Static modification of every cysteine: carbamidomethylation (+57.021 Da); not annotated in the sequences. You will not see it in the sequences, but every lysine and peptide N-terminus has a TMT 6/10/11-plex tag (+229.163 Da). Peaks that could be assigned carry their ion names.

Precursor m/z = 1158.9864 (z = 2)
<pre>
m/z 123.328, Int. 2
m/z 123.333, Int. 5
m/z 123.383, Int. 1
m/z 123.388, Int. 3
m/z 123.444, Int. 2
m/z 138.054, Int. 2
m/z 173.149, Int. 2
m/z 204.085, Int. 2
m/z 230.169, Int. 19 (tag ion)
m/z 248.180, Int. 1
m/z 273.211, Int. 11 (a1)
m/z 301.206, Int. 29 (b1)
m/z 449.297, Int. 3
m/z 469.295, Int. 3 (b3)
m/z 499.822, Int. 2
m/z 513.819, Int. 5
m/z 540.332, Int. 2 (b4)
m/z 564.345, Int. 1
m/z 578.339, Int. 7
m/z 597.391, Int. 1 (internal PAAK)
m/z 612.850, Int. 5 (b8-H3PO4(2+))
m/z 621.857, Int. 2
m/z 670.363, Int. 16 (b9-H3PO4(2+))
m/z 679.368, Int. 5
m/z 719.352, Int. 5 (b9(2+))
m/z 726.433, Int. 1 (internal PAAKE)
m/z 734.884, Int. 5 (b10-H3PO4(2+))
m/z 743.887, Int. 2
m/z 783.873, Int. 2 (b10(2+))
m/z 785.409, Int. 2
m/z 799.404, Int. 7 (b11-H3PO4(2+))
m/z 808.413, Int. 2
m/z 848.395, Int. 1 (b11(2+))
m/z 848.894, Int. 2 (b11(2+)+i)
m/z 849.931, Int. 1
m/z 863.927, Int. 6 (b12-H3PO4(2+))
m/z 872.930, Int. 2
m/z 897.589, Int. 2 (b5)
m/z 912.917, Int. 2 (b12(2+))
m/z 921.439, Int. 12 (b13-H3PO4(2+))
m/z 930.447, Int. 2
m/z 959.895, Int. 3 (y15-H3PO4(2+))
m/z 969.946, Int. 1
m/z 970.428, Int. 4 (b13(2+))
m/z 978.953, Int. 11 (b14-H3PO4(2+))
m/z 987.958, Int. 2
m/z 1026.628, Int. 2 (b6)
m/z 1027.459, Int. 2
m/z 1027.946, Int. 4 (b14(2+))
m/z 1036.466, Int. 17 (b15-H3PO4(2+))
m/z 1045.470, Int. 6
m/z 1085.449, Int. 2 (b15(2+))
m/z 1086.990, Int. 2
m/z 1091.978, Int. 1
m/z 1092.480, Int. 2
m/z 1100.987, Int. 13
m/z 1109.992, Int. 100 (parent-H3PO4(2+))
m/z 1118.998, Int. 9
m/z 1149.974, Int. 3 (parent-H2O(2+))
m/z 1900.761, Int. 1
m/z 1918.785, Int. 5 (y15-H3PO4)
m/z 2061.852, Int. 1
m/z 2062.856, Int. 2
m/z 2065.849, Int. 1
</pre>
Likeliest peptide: APAAKEES[+79.9663]DEEEDDDE [very strong, 99%]
Mods: phosphorylation on S8; Elemental formula: C85[13C]8H144N19[15N]2O45P; Calculated mass: 2315.9572 Da; Matched intensity: 74%; Bond coverage: 12 of 15; From protein: Nucleolin (ncl, F1R6L6); Species: Danio rerio; Observed mass: 2315.958 Da; Peptide ends: one end was not made by the enzyme; Order not fixed by the main ion series: P2-A3, E7-D9

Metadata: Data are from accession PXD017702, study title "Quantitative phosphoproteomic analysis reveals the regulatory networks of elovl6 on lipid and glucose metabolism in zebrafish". Organism: Danio rerio. Sample details: material: liver; extract: IMAC phosphopeptide enrichment; tmt mix: wild type and elovl6 knockout livers. Enzyme: trypsin. The peptide ions were fragmented by HCD; the mass spectrometer was Q Exactive Plus.